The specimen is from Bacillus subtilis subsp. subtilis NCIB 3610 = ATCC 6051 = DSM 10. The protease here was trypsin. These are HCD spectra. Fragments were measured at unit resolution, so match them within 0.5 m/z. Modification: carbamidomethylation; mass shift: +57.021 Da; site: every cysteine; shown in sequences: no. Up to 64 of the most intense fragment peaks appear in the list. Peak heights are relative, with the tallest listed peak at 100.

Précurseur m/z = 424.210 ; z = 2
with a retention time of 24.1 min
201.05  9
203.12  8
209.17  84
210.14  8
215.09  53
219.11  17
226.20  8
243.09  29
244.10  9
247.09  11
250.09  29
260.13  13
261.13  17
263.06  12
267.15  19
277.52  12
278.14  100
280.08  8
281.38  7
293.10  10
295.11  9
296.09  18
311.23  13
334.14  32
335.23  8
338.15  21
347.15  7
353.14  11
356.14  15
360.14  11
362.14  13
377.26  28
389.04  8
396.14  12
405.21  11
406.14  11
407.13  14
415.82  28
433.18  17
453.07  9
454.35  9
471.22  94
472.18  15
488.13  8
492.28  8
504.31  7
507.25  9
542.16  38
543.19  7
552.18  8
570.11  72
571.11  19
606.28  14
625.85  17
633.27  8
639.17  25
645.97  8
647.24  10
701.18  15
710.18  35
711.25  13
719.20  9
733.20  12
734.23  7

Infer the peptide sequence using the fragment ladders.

The precursor, m/z 424.210 with charge state 2+, has neutral mass 846.405 Da.

For the y series, read from the C-terminus and start from water plus a proton (19.018):
y2 278.14: +259.12 = a gap that fits C(+57.02) + V, or K/Q + M (order open)
y3 377.26: +99.12 = V
y4 492.28: +115.02 = D
y5 639.17: +146.89 = F
y6 710.18: +71.01 = A
Intact peptide (MH+) less the final y ion: 137.23 = H

b ladder as read from the N-terminus, with a proton (1.007) as the base:
b2 209.17: +208.16 = a gap that fits A + H (order open)
b3 356.14: +146.97 = F
b4 471.22: +115.08 = D
b5 570.11: +98.89 = V
b6 701.18: +131.07 = M
Step from the last b ion to MH+ less water: 128.22 = K/Q

matched_peptide = HAFDVMK; calculated_mass = 846.406 Da. Caveat: nothing in these steps tells K from Q.

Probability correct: 99%
Fragment matches: y2 = 278.14; b4 = 471.22; b2 = 209.17; b5 = 570.11; y6 = 710.18; y3 = 377.26; y5 = 639.17; b3-H2O = 338.15; b5 13C = 571.11; y2-NH3 = 261.13; b4 13C = 472.18; b6 = 701.18; b3 = 356.14; y2-H2O = 260.13; y6 13C = 711.25; b4-H2O = 453.07; b5-H2O = 552.18; y4 = 492.28